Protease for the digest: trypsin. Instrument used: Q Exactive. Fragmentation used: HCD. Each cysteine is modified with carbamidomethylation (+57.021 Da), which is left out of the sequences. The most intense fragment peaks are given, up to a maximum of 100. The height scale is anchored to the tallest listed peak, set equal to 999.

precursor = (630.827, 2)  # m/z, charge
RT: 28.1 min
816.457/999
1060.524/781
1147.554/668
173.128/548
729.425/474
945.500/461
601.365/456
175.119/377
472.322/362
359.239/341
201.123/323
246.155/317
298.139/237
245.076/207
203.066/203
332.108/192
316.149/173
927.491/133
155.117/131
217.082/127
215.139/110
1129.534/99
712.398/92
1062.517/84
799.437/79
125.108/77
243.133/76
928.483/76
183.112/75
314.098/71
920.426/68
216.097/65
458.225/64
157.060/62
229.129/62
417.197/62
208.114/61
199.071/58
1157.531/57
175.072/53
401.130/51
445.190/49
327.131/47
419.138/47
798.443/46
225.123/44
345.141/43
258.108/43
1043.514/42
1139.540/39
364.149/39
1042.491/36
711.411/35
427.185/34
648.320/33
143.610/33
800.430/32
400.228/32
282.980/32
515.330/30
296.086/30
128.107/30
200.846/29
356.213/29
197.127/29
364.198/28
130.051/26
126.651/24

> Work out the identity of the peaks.
- y1+ +R, 175.12
- y2+ +A, 246.16
- y3+ +L, 359.24
- y4+ +L, 472.32
- y5+ +E, 601.37
- y6+ +Q, 729.43
- y7+ +S, 816.46
- y8+ +E, 945.50
- y9+ +D, 1060.52
- y10+ +S, 1147.55
- b2+ +LS, 201.12
- b3+ +D, 316.15
- b4+ +E, 445.19
- y2-NH3+, 229.13
- y6-H2O+, 711.41
- y6-NH3+, 712.40
- y6-H2O++, 356.21
- y7-H2O+, 798.44
- y7-NH3+, 799.44
- y8-H2O+, 927.49
- y10-H2O+, 1129.53
- b2-H2O+, 183.11
- b3-H2O+, 298.14
- b4-H2O+, 427.19
- a2+, 173.13
- a4+, 417.20
- SD-CO internal, 175.07
- ES-H2O internal, 199.07
- SD internal, 203.07
- EL-CO internal, 215.14
- SQ internal, 216.10
- ES internal, 217.08
- EL-H2O internal, 225.12
- EL internal, 243.13
- DE internal, 245.08
- QE internal, 258.11
- SDE-H2O internal, 314.10
- ESQ-H2O internal, 327.13
- SDE internal, 332.11
- ESQ internal, 345.14
- SDES internal, 419.14
- SQEL internal, 458.23

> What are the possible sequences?
LSDESQELLAR (0.99)

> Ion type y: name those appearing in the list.
y1, y2, y3, y4, y5, y6, y7, y8, y9 and y10.